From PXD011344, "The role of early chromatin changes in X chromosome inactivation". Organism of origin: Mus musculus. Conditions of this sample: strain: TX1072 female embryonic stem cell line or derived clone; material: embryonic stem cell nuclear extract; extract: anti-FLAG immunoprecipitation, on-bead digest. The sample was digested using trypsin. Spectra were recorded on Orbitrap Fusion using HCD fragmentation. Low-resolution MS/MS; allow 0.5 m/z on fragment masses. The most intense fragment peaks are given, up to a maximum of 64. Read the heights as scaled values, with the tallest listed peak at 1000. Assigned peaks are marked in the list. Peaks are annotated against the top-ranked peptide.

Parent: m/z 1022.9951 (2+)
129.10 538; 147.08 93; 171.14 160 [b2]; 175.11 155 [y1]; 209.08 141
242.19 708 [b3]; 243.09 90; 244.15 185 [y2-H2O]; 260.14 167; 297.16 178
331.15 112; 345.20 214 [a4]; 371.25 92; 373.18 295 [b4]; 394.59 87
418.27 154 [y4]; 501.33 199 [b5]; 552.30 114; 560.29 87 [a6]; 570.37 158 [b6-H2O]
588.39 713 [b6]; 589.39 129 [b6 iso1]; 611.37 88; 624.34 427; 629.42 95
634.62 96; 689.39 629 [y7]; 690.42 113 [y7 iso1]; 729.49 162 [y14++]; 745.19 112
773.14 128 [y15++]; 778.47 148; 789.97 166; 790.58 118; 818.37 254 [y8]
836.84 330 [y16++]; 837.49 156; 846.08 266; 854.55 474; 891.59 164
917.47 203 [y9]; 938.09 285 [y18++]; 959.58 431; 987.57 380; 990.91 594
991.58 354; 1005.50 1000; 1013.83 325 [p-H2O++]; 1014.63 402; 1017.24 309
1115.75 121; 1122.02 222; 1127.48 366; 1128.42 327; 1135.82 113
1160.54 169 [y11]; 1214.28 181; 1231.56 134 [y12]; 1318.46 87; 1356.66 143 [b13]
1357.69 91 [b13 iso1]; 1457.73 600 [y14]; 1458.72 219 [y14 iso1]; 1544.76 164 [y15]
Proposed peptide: VAAMKSPEADQVEPACGVSR
Match confidence: high
Chemical formula: C84H141N25O30S2; Mass error: +1.9 ppm; Explained intensity: 45%; Bond coverage: 12 of 19; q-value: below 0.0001; Protein: Protein FAM110B (Fam110b, Q8C739); Protein positions: 229-248